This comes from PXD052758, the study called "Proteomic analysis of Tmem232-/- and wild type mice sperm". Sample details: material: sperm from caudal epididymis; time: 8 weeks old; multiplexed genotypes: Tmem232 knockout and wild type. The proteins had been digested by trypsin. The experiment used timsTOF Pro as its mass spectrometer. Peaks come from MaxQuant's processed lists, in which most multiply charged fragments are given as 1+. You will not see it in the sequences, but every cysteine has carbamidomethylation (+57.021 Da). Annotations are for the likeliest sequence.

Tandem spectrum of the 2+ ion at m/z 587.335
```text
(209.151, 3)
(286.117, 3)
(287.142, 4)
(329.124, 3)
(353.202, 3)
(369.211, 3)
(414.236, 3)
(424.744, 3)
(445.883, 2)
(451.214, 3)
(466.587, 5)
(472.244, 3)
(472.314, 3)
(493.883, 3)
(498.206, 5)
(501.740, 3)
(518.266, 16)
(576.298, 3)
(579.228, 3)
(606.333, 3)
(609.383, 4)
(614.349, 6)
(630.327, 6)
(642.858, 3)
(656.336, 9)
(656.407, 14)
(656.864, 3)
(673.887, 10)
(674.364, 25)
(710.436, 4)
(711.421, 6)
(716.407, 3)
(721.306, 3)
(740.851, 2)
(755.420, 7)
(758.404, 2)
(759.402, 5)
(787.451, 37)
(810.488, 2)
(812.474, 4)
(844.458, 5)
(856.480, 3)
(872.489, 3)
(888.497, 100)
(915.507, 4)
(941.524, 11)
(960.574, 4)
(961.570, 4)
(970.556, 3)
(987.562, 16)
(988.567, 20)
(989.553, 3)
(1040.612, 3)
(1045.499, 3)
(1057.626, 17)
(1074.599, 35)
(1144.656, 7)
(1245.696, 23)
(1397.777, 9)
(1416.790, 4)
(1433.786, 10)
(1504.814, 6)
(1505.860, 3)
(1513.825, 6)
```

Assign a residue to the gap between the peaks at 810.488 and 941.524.
Gap of 131.036 observed, consistent with residue mass 131.040 for methionine (M).

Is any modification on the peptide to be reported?
No reportable modification.

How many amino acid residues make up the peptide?
It contains 11 residues.

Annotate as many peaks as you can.
y5: 518.266
y6: 674.364
y7: 787.451
y8: 888.497
y9: 987.562
y10: 1074.599
b6: 656.407
b8: 810.488
b9: 941.524
b4-H2O: 369.211

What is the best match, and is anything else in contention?
VSVTIRPGMTL
Match probability: 99%

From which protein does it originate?
D-dopachrome decarboxylase (Ddt, O35215), residues 38 to 48 (not unique: other genes encoding it, 1).

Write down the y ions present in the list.
y5, y6, y7, y8, y9 and y10.

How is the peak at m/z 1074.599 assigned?
You are looking at y10 at m/z 1074.599, which corresponds to the last 10 residues (SVTIRPGMTL), charge 1+.